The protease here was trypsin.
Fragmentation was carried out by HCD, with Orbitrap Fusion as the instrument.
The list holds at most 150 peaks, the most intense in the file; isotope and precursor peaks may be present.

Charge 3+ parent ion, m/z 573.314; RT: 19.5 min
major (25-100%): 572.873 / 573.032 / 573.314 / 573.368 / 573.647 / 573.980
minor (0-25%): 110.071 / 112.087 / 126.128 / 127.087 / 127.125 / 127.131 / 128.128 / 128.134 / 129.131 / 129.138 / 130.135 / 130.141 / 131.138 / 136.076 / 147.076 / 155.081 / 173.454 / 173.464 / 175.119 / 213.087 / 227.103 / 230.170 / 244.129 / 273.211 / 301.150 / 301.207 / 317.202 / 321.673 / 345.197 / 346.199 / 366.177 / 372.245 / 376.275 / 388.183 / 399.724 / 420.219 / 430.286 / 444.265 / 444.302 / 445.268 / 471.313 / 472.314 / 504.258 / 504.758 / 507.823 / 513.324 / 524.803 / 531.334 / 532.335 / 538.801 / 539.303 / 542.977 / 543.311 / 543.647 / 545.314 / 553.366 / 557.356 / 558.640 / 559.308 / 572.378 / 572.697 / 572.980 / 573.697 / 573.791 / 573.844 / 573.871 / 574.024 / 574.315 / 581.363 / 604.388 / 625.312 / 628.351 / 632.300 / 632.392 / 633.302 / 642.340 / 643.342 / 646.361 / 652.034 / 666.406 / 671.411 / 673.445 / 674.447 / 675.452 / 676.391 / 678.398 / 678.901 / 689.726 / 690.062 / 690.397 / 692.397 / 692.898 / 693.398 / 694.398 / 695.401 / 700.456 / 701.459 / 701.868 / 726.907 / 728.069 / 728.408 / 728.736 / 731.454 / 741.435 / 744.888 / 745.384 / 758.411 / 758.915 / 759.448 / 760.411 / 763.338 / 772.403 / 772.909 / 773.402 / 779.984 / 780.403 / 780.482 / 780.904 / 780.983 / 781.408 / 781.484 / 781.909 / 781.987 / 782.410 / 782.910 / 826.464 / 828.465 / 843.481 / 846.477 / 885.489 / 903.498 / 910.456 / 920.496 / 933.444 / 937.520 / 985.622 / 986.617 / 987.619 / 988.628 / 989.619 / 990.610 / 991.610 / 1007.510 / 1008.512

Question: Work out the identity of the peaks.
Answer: 175.119 y1 +R; 642.340 y5; 321.673 y5++; 399.724 y6++ +R; 317.202 b1 +[+229.1629]-S; 430.286 b2 +L; 531.334 b3 +T; 694.398 b4 +Y; 920.496 b6 +PE; 538.801 b7++ +R; 692.397 b10++ +PPL; 772.403 b11++ +C[+57.0215]; 625.312 y5-NH3; 781.408 y6-NH3; 910.456 y7-NH3; 1007.510 y8-NH3; 504.258 y8-NH3++; 513.324 b3-H2O; 676.391 b4-H2O; 666.406 a4; 573.314 precursor+++; 690.397 int(PERPPL); 112.087 imm. R-NH3; 136.076 imm. Y; 230.170 cleaved tag; 126.128 tag reporter; 127.125 tag reporter; 127.131 tag reporter; 128.128 tag reporter; 128.134 tag reporter; 129.131 tag reporter; 129.138 tag reporter; 130.135 tag reporter; 130.141 tag reporter; 131.138 tag reporter; 504.758 y8-NH3++ isotope; 532.335 b3 isotope; 539.303 b7++ isotope; 573.647 precursor+++ isotope; 643.342 y5 isotope; 692.898 b10++ isotope; 693.398 b10++ 2nd isotope; 695.401 b4 isotope; 772.909 b11++ isotope; 1008.512 y8-NH3 isotope

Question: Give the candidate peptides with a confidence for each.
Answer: [+229.1629]-SLTYPERPPLC[+57.0215]R
Confidence: confident
Alternative assignments: none close

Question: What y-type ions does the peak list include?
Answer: y1, y5 and y6.